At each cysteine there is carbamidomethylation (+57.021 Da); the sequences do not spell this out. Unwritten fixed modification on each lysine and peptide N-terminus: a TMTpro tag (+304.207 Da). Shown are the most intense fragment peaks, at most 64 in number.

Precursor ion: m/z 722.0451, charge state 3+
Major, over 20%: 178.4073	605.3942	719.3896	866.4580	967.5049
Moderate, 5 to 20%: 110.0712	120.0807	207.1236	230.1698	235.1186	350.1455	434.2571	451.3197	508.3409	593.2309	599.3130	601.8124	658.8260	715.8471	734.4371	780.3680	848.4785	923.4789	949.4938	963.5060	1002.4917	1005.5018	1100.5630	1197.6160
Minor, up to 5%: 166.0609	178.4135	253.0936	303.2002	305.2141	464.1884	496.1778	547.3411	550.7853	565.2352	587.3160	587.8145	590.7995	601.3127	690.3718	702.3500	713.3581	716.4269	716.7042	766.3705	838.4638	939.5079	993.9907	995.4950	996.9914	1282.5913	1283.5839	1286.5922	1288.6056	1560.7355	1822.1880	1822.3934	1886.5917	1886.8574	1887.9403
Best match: ELGDFTPHDNEPGK
Posterior probability: 0.99
Modifications: only the fixed ones
Formula: C83[13C]14H148N20[15N]4O31
Monoisotopic mass: 2163.1093 Da
Mass error: +1.9 ppm
Share of listed intensity explained: 67%
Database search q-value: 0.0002
Residues whose order the peaks leave open: G3-D4
Ions assigned: y3 (605.3942) | b6 (967.5049) | b4 (719.3896) | b5 (866.4580) | internal PH (235.1186) | y8 2+ (599.3130) | y6 (963.5060) | b11 2+ (780.3680) | b6-H2O (949.4938) | b1 (434.2571) | internal PHDNE (593.2309) | internal PH-CO (207.1236) | immonium F (120.0807) | internal PHD (350.1455) | y1 (451.3197) | y5 (848.4785) | y2 (508.3409) | b10 2+ (715.8471) | b9 2+ (658.8260) | y8 (1197.6160) | y4 (734.4371) | b8 2+ isotope (601.8124) | immonium H (110.0712) | y7 (1100.5630) | b8 2+ (601.3127) | b2 (547.3411) | a6 (939.5079) | intact tag (305.2141) | a5 (838.4638) | internal PHDN (464.1884) | y4-H2O (716.4269) | y3 2+ (303.2002) | internal HDNE (496.1778) | y7 2+ (550.7853) | y8-NH3 2+ (590.7995) | internal HD (253.0936)

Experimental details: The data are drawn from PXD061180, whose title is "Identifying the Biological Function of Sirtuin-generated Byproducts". Sample: Homo sapiens. Recorded for this sample: strain: HCT116; material: cell lysate; extract: soluble fraction after 48-58 °C heat gradient; multiplexed treatments: water control, O-acetyl-ADP-ribose, ADP-ribose, nicotinamide, NAD, AMP (1 mM each). Cleavage enzyme: trypsin. MS instrument: Orbitrap Fusion Lumos | fragmentation: HCD.